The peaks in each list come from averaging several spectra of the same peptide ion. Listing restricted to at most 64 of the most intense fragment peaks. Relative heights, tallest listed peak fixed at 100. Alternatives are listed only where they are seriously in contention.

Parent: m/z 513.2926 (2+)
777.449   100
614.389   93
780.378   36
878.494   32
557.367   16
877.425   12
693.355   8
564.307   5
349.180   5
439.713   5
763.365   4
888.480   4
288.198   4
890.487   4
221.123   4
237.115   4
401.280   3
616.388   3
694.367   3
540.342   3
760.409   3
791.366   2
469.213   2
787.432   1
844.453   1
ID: FTYGGVILR
Match confidence: 99%
Mods: none
Calculated monoisotopic mass: 1024.5706 Da
Matched intensity: 71%
Peak labels: 288.198 y(2); 401.280 y(3); 557.367 y(5); 614.389 y(6); 777.449 y(7); 878.494 y(8); 540.342 y(5)-NH3; 221.123 a(2)

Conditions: Species: Zea mays. The fragments were produced by CID.